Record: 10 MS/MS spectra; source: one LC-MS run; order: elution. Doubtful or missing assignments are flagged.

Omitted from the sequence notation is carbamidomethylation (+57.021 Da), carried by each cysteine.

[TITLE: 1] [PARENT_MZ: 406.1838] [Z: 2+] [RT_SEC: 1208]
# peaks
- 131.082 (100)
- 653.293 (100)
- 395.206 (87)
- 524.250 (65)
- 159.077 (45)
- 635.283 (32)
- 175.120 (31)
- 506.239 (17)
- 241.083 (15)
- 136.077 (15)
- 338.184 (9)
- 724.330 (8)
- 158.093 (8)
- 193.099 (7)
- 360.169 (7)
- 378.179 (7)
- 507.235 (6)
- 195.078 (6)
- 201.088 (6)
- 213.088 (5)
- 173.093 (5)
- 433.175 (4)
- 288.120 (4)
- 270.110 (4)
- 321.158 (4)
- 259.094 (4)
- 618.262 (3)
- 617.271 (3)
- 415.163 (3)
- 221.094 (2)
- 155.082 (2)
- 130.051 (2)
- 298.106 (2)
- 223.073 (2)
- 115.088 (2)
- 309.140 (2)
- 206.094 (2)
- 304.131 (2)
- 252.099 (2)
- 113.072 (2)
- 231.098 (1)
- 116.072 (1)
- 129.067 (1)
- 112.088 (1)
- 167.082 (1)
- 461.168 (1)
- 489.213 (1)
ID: SAEEGYR (99%)
Modifications: none; Source protein: 1-aminocyclopropane-1-carboxylate synthase-like protein 1 (ACCS, Q96QU6); Position in protein: 76-82; Organism: Homo sapiens
Annotation: 175.120 y1+, 338.184 y2+, 395.206 y3+, 524.250 y4+, 653.293 y5+, 724.330 y6+, 159.077 b2+, 288.120 b3+, 158.093 y1-NH3+, 321.158 y2-NH3+, 378.179 y3-NH3+, 506.239 y4-H2O+, 635.283 y5-H2O+, 270.110 b3-H2O+, 131.082 a2+, 173.093 internal-AE-CO, 193.099 internal-GY-CO, 201.088 internal-AE, 221.094 internal-GY, 231.098 internal-EE-CO, 241.083 internal-EE-H2O, 259.094 internal-EE, 112.088 imm R-NH3, 136.077 imm Y

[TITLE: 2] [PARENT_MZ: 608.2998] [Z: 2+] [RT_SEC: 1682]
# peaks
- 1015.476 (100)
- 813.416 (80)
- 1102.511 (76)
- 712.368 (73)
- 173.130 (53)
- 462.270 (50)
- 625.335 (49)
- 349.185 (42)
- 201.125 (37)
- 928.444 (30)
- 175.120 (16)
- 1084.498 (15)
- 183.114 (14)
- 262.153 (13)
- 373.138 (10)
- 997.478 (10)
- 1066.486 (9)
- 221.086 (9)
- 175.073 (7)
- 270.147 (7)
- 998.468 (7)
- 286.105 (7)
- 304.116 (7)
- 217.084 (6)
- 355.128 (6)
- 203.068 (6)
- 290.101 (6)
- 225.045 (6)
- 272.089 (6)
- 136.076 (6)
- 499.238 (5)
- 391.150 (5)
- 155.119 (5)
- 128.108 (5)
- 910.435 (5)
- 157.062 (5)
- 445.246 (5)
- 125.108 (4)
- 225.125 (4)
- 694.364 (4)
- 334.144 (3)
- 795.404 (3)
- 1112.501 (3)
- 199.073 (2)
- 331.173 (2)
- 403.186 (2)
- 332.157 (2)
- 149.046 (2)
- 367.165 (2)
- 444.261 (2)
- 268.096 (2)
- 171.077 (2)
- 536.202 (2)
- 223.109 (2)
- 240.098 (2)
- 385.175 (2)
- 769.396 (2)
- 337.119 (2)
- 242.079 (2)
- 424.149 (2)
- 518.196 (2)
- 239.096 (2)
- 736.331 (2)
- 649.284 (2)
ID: ISSDTSYLSSR (99%)
Modifications: none; Source protein: 1-aminocyclopropane-1-carboxylate synthase-like protein 1 (ACCS, Q96QU6); Position in protein: 56-66; Organism: Homo sapiens
Annotation: 175.120 y1+, 262.153 y2+, 349.185 y3+, 462.270 y4+, 625.335 y5+, 712.368 y6+, 813.416 y7+, 928.444 y8+, 1015.476 y9+, 1102.511 y10+, 201.125 b2+, 403.186 b4+, 331.173 y3-H2O+, 332.157 y3-NH3+, 444.261 y4-H2O+, 445.246 y4-NH3+, 694.364 y6-H2O+, 795.404 y7-H2O+, 910.435 y8-H2O+, 499.238 y9-H2O++, 1084.498 y10-H2O+, 183.114 b2-H2O+, 270.147 b3-H2O+, 385.175 b4-H2O+, 173.130 a2+, 157.062 internal-SS-H2O, 175.073 internal-SS, 199.073 internal-DT-H2O, 203.068 internal-SD, 217.084 internal-DT, 272.089 internal-SSD-H2O, 286.105 internal-SDT-H2O, 290.101 internal-SSD, 304.116 internal-SDT, 391.150 internal-SSDT, 136.076 imm Y

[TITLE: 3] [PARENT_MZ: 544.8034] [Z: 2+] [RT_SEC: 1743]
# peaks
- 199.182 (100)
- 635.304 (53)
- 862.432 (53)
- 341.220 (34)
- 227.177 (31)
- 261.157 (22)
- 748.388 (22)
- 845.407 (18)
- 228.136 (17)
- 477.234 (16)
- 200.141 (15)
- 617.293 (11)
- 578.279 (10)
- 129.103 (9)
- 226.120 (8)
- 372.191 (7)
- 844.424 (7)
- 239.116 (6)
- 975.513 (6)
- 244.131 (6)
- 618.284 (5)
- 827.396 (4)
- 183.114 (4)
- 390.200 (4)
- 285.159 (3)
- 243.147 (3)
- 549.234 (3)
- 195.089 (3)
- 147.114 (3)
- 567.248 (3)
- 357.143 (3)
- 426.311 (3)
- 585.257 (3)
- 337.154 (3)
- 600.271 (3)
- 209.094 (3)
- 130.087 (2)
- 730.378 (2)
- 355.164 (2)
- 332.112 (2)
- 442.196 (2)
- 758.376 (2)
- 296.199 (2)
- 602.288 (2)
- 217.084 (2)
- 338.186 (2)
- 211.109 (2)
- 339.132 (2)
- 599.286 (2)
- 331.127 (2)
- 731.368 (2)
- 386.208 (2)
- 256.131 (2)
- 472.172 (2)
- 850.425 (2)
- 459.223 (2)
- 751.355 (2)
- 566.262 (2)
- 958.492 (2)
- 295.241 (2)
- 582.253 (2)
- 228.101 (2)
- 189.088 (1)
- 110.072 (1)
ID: IINLGTSENK (99%)
Modifications: none; Source protein: 1-aminocyclopropane-1-carboxylate synthase-like protein 1 (ACCS, Q96QU6); Position in protein: 98-107; Organism: Homo sapiens
Annotation: 147.114 y1+, 261.157 y2+, 390.200 y3+, 477.234 y4+, 578.279 y5+, 635.304 y6+, 748.388 y7+, 862.432 y8+, 975.513 y9+, 227.177 b2+, 341.220 b3+, 129.103 y1-H2O+, 130.087 y1-NH3+, 243.147 y2-H2O+, 244.131 y2-NH3+, 372.191 y3-H2O+, 459.223 y4-H2O+, 617.293 y6-H2O+, 730.378 y7-H2O+, 731.368 y7-NH3+, 844.424 y8-H2O+, 845.407 y8-NH3+, 958.492 y9-NH3+, 199.182 a2+, 189.088 internal-TS, 200.141 internal-IN-CO, 217.084 internal-SE, 228.136 internal-IN, 285.159 internal-NLG, 331.127 internal-SEN, 386.208 internal-NLGT

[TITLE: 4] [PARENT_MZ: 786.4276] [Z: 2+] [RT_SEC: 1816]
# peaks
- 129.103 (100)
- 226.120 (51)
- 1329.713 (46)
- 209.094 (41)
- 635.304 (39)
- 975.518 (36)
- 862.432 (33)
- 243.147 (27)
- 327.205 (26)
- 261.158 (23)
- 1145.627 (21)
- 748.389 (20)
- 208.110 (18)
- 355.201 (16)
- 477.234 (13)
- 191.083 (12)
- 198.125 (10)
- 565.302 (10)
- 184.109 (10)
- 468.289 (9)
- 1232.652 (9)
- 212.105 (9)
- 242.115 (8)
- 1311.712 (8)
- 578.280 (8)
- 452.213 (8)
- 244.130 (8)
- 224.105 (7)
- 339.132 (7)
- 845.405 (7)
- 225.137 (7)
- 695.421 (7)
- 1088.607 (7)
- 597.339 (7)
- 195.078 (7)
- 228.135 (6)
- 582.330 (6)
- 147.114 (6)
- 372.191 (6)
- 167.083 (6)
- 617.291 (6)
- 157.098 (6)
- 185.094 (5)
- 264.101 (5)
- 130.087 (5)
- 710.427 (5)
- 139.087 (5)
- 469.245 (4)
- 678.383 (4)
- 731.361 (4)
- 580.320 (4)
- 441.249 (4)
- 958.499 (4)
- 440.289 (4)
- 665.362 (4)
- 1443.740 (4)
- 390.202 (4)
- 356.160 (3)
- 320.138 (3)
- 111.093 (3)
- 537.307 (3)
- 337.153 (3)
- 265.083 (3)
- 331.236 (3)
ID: KNPSGIINLGTSENK (99%)
Modifications: none; Source protein: 1-aminocyclopropane-1-carboxylate synthase-like protein 1 (ACCS, Q96QU6); Position in protein: 93-107; Organism: Homo sapiens
Annotation: 147.114 y1+, 261.158 y2+, 390.202 y3+, 477.234 y4+, 578.280 y5+, 635.304 y6+, 748.389 y7+, 862.432 y8+, 975.518 y9+, 1088.607 y10+, 1145.627 y11+, 1232.652 y12+, 1329.713 y13+, 665.362 y13++, 1443.740 y14+, 243.147 b2+, 597.339 b6+, 710.427 b7+, 1311.712 b13+, 129.103 y1-H2O+, 130.087 y1-NH3+, 244.130 y2-NH3+, 372.191 y3-H2O+, 617.291 y6-H2O+, 731.361 y7-NH3+, 845.405 y8-NH3+, 958.499 y9-NH3+, 225.137 b2-H2O+, 226.120 b2-NH3+, 580.320 b6-NH3+, 157.098 internal-PS-CO, 167.083 internal-PS-H2O, 184.109 internal-NP-CO, 185.094 internal-PS, 212.105 internal-NP, 224.105 internal-PSG-H2O, 228.135 internal-IN, 242.115 internal-PSG, 355.201 internal-PSGI, 356.160 internal-NPSG, 468.289 internal-PSGII, 582.330 internal-PSGIIN

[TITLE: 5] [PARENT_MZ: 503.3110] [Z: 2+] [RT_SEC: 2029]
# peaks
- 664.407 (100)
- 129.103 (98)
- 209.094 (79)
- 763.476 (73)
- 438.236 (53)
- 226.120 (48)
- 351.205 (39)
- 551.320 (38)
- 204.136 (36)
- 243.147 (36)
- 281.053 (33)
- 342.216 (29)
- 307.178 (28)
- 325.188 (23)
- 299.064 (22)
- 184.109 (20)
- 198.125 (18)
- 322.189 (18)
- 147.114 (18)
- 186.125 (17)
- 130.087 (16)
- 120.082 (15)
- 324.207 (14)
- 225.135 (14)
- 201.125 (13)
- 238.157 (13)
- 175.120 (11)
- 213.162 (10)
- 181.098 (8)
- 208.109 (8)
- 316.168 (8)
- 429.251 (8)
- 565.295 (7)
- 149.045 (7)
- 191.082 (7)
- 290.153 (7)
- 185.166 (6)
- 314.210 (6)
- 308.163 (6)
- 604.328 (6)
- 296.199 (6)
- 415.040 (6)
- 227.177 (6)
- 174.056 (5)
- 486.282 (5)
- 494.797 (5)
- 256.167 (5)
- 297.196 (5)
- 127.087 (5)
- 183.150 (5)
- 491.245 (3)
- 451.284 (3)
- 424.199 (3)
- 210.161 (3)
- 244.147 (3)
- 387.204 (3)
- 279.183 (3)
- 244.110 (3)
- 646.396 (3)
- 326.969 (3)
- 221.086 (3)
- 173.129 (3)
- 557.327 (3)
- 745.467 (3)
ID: NKVLLSFGK (99%)
Modifications: none; Source protein: 1-aminocyclopropane-1-carboxylate synthase-like protein 1 (ACCS, Q96QU6); Position in protein: 438-446; Organism: Homo sapiens
Annotation: 147.114 y1+, 204.136 y2+, 351.205 y3+, 438.236 y4+, 551.320 y5+, 664.407 y6+, 763.476 y7+, 243.147 b2+, 342.216 b3+, 129.103 y1-H2O+, 130.087 y1-NH3+, 186.125 y2-H2O+, 646.396 y6-H2O+, 745.467 y7-H2O+, 225.135 b2-H2O+, 226.120 b2-NH3+, 324.207 b3-H2O+, 325.188 b3-NH3+, 494.797 p-NH3++, 173.129 internal-LS-CO, 185.166 internal-VL-CO, 201.125 internal-LS, 213.162 internal-VL, 227.177 internal-LL, 296.199 internal-LLS-H2O, 314.210 internal-LLS, 120.082 imm F

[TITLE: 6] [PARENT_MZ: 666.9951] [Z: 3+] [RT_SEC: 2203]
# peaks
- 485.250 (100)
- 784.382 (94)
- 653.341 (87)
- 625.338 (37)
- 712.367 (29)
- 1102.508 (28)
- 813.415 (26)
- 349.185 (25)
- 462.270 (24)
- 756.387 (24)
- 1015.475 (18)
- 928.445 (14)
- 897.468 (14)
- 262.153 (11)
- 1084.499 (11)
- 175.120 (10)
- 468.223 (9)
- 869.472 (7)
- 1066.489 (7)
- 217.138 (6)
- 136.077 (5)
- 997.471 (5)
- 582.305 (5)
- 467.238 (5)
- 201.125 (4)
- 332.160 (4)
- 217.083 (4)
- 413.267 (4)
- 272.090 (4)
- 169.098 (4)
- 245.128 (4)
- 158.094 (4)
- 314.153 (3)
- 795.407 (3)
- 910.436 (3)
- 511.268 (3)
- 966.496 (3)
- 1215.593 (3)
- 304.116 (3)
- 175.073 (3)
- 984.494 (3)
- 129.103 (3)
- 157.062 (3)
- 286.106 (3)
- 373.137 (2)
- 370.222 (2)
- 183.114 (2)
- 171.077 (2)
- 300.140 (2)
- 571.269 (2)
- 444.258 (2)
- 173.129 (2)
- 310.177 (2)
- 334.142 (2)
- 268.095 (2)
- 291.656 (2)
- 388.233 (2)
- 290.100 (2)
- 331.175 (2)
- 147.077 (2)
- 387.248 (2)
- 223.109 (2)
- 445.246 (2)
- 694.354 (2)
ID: RGVGDPAMISSDTSYLSSR (99%)
Modifications: none; Source protein: 1-aminocyclopropane-1-carboxylate synthase-like protein 1 (ACCS, Q96QU6); Position in protein: 48-66; Organism: Homo sapiens
Annotation: 175.120 y1+, 262.153 y2+, 349.185 y3+, 462.270 y4+, 625.338 y5+, 712.367 y6+, 813.415 y7+, 928.445 y8+, 1015.475 y9+, 1102.508 y10+, 1215.593 y11+, 370.222 b4+, 485.250 b5+, 582.305 b6+, 291.656 b6++, 653.341 b7+, 784.382 b8+, 897.468 b9+, 984.494 b10+, 158.094 y1-NH3+, 245.128 y2-NH3+, 331.175 y3-H2O+, 332.160 y3-NH3+, 444.258 y4-H2O+, 445.246 y4-NH3+, 694.354 y6-H2O+, 795.407 y7-H2O+, 910.436 y8-H2O+, 997.471 y9-H2O+, 1084.499 y10-H2O+, 467.238 b5-H2O+, 468.223 b5-NH3+, 966.496 b10-H2O+, 756.387 a8+, 869.472 a9+, 147.077 internal-SS-CO, 157.062 internal-SS-H2O, 169.098 internal-PA, 173.129 internal-IS-CO, 175.073 internal-SS, 183.114 internal-IS-H2O, 201.125 internal-IS, 217.083 internal-DT, 272.090 internal-SSD-H2O, 286.106 internal-SDT-H2O, 290.100 internal-SSD, 300.140 internal-PAM, 304.116 internal-SDT, 136.077 imm Y

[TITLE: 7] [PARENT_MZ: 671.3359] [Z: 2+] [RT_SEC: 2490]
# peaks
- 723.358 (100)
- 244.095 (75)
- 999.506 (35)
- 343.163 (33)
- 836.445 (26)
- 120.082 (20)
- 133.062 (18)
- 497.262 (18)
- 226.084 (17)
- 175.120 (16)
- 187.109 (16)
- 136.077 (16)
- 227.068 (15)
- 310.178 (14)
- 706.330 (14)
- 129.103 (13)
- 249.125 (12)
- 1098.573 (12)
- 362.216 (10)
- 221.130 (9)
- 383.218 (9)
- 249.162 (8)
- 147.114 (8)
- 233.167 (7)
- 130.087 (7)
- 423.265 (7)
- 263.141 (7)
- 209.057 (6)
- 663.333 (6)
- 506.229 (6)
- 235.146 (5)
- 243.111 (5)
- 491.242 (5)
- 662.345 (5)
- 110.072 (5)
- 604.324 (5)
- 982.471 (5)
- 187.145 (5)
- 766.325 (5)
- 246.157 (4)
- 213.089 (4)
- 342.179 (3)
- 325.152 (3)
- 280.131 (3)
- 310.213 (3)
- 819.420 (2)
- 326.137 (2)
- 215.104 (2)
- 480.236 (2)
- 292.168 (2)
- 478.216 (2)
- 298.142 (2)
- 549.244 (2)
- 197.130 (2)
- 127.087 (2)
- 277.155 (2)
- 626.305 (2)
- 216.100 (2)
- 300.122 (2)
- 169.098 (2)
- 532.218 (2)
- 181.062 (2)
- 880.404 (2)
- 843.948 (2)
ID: N(deam)QVYLPENHAR (75%); else NQ(deam)VYLPENHAR (25%)
These differ only in where the modification sits.
Source protein: 1-aminocyclopropane-1-carboxylate synthase-like protein 1 (ACCS, Q96QU6); Position in protein: 374-384; Organism: Homo sapiens
Annotation for the leading candidate: 175.120 y1+, 246.157 y2+, 383.218 y3+, 497.262 y4+, 626.305 y5+, 723.358 y6+, 836.445 y7+, 999.506 y8+, 1098.573 y9+, 244.095 b2+, 343.163 b3+, 506.229 b4+, 480.236 y4-NH3+, 706.330 y6-NH3+, 819.420 y7-NH3+, 226.084 b2-H2O+, 227.068 b2-NH3+, 325.152 b3-H2O+, 326.137 b3-NH3+, 216.100 a2+, 235.146 internal-VY-CO, 249.162 internal-YL-CO, 263.141 internal-VY, 277.155 internal-YL, 549.244 internal-PENHA, 110.072 imm H, 136.077 imm Y

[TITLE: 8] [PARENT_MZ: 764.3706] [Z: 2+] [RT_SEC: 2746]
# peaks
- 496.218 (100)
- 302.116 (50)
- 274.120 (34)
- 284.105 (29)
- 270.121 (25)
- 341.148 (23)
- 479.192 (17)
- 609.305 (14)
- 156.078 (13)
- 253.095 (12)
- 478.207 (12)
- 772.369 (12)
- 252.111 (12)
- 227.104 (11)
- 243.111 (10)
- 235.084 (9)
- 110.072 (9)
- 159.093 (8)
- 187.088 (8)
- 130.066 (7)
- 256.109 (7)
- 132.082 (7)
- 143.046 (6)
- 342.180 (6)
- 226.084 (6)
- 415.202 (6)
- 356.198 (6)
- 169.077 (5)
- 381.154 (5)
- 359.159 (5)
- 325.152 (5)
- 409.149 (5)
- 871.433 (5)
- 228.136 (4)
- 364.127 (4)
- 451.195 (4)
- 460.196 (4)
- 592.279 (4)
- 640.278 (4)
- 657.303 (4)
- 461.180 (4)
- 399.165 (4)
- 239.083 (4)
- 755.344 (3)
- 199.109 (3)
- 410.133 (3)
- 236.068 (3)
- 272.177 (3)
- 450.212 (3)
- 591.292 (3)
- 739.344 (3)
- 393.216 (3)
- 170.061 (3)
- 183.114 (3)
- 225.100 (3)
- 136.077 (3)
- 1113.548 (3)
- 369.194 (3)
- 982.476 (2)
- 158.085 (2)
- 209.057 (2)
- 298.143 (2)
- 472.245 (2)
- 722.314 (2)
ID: DWINQVYLPENH (98%)
Modifications: none; Source protein: 1-aminocyclopropane-1-carboxylate synthase-like protein 1 (ACCS, Q96QU6); Position in protein: 371-382; Organism: Homo sapiens
Annotation: 156.078 y1+, 270.121 y2+, 399.165 y3+, 496.218 y4+, 609.305 y5+, 772.369 y6+, 871.433 y7+, 1113.548 y9+, 302.116 b2+, 415.202 b3+, 657.303 b5+, 252.111 y2-H2O+, 253.095 y2-NH3+, 381.154 y3-H2O+, 478.207 y4-H2O+, 479.192 y4-NH3+, 591.292 y5-H2O+, 592.279 y5-NH3+, 755.344 y6-NH3+, 982.476 y8-NH3+, 284.105 b2-H2O+, 640.278 b5-NH3+, 739.344 b6-NH3+, 274.120 a2+, 199.109 internal-PE-CO, 227.104 internal-PE, 228.136 internal-IN, 243.111 internal-NQ, 341.148 internal-PEN, 342.180 internal-NQV, 356.198 internal-INQ, 110.072 imm H, 136.077 imm Y, 159.093 imm W

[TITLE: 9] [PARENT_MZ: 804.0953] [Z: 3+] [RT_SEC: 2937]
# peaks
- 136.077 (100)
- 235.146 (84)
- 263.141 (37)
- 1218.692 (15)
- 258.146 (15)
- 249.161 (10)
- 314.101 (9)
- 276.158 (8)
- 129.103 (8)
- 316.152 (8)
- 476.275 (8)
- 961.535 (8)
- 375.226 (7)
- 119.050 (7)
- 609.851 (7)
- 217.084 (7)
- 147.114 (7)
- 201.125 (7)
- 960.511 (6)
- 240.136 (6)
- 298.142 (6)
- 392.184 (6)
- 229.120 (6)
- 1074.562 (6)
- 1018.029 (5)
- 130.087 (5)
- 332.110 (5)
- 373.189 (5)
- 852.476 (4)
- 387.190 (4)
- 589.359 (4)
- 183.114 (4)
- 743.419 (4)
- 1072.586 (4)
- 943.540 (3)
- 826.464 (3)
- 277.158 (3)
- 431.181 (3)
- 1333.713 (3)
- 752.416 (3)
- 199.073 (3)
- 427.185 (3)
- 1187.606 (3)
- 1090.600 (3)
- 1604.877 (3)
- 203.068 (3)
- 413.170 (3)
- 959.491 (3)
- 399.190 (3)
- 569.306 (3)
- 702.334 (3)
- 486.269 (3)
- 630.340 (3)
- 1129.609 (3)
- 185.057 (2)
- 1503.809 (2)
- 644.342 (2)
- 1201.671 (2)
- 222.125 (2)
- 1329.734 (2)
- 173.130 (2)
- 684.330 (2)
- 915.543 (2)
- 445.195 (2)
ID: VYLDSEVTGLDTRPFQLTVEK (99%)
Modifications: none; Source protein: 1-aminocyclopropane-1-carboxylate synthase-like protein 1 (ACCS, Q96QU6); Position in protein: 213-233; Organism: Homo sapiens
Annotation: 147.114 y1+, 276.158 y2+, 375.226 y3+, 476.275 y4+, 589.359 y5+, 961.535 y8+, 1218.692 y10+, 609.851 y10++, 1333.713 y11+, 752.416 y13++, 1604.877 y14+, 852.476 y15++, 960.511 y17++, 1018.029 y18++, 1074.562 y19++, 263.141 b2+, 129.103 y1-H2O+, 130.087 y1-NH3+, 258.146 y2-H2O+, 943.540 y8-H2O+, 1201.671 y10-NH3+, 743.419 y13-H2O++, 959.491 b17-NH3++, 235.146 a2+, 173.130 internal-VT-CO, 183.114 internal-VT-H2O, 185.057 internal-DS-H2O, 199.073 internal-SE-H2O, 201.125 internal-VT, 203.068 internal-DS, 217.084 internal-SE, 229.120 internal-LD, 249.161 internal-YL-CO, 277.158 internal-YL, 298.142 internal-LDS-H2O, 314.101 internal-DSE-H2O, 316.152 internal-LDS, 332.110 internal-DSE, 373.189 internal-DTR, 387.190 internal-EVTG, 392.184 internal-YLD, 431.181 internal-DSEV, 445.195 internal-LDSE, 486.269 internal-LDTR, 136.077 imm Y

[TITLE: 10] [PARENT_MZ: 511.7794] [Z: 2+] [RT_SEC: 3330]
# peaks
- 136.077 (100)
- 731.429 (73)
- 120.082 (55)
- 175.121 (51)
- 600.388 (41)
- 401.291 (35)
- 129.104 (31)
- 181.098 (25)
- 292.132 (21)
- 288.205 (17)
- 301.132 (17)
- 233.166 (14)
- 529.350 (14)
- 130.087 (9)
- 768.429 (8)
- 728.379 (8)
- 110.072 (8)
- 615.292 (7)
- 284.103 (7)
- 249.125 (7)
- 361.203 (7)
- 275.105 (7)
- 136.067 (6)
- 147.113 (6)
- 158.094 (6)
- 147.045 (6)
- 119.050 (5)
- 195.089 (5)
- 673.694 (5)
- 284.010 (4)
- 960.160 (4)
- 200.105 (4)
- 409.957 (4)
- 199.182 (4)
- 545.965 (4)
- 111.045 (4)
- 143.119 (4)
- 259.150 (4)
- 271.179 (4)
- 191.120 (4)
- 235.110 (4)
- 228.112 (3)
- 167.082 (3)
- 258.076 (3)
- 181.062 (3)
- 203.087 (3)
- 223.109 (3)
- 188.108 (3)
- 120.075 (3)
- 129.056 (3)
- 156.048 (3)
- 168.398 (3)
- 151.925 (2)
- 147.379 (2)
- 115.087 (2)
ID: YQMAQLLR (99%)
Modifications: none; Source protein: 1-aminocyclopropane-1-carboxylate synthase-like protein 1 (ACCS, Q96QU6); Position in protein: 361-368; Organism: Homo sapiens
Annotation: 175.121 y1+, 288.205 y2+, 401.291 y3+, 529.350 y4+, 600.388 y5+, 731.429 y6+, 292.132 b2+, 158.094 y1-NH3+, 271.179 y2-NH3+, 275.105 b2-NH3+, 200.105 internal-AQ, 203.087 internal-MA, 136.077 imm Y

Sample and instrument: The sample was obtained from Homo sapiens. Fragmentation by HCD.